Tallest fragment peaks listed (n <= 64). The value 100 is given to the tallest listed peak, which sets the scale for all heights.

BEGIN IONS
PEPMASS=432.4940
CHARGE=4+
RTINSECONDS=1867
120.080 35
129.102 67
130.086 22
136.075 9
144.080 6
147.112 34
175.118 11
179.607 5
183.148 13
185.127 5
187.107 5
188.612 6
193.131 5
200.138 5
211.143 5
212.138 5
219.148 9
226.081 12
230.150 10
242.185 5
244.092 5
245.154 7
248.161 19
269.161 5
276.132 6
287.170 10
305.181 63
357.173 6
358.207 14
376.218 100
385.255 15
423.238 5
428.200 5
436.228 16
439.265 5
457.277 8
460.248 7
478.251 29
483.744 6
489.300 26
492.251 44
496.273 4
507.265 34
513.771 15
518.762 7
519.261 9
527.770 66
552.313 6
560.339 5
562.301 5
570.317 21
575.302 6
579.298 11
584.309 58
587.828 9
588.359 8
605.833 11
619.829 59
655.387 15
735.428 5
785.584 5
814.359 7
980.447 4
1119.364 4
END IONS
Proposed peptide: KIQSLM(ox)EHALAIAGTK (prob. 0.99)
Modifications: oxidation on M6 | Theoretical neutral mass: 1725.9447 Da | Error: +1.2 ppm | Intensity explained: 64% | Backbone bonds with an ion: 11 of 15 | Precursor neutral mass: 1725.947 Da | Order not shown by the fragments: K1-I2, Q3-S4, M6-H8
What each peak is: 147.112: y1 | 248.161: y2 | 305.181: y3 | 376.218: y4 | 188.612: y4^2 | 489.300: y5 | 245.154: y5^2 | 560.339: y6 | 579.298: y11^2 | 242.185: b2 | 457.277: b4 | 492.251: b8^2 | 527.770: b9^2 | 584.309: b10^2 | 619.829: b11^2 | 129.102: y1-H2O | 130.086: y1-NH3 | 230.150: y2-H2O | 287.170: y3-H2O | 358.207: y4-H2O | 179.607: y4-H2O^2 | 439.265: b4-H2O | 518.762: b9-H2O^2 | 519.261: b9-NH3^2 | 575.302: b10-H2O^2 | 185.127: internal AL

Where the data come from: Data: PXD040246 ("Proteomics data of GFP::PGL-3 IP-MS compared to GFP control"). In terms of species, the sample is from Caenorhabditis elegans. The sample: material: embryos; treatment: heat stress (26 °C); extract: GFP-Trap immunoprecipitation. The enzyme used for digestion was trypsin. Run on Orbitrap Exploris 480, fragmented with HCD.